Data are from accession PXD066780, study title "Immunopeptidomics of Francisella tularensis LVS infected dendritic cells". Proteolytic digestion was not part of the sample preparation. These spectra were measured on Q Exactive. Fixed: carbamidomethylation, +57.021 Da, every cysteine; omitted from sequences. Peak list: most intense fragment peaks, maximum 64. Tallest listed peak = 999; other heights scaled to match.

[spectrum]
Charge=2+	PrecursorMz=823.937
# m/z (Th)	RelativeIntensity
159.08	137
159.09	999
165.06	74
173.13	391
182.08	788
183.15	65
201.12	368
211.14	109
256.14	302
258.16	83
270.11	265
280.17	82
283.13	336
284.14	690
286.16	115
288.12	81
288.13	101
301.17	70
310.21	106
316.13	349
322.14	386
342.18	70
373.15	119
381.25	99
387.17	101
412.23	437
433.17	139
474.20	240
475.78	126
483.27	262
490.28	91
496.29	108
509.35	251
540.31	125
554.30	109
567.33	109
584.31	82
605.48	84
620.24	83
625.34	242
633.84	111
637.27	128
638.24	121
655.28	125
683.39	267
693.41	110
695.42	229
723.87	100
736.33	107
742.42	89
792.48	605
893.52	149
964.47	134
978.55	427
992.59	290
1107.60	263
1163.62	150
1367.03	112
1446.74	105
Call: VTPWKAPIVWEGTY - near certain
Mods: none
Calculated mass: 1645.8504 Da
Matched intensity: 56%
Bond coverage: 7 of 13
Protein match: N-acetyllactosaminide alpha-1,3-galactosyltransferase (Ggta1, P23336)
Protein's organism: Mus musculus
Order taken from the database: V1-T2, P3-W4, K5-A6, P7-I8, W10-G12
Peak identities:
159.09 → imm(W)
182.08 → y1
412.23 → internal-PWK
173.13 → a2
322.14 → y3-H2O
201.12 → b2
283.13 → y2
992.59 → b9
683.39 → b6
270.11 → internal-EGT-H2O
483.27 → internal-PWKA
625.34 → internal-PIVWE
474.20 → internal-WEGT
1163.62 → y10
893.52 → b8
964.47 → y8
637.27 → y5-H2O
655.28 → y5
373.15 → internal-WEG
693.41 → internal-PWKAPI
496.29 → internal-PIVW
736.33 → y6-H2O
310.21 → internal-PIV
1446.74 → y12
723.87 → y12^2+
381.25 → internal-APIV
280.17 → b3-H2O
288.12 → internal-EGT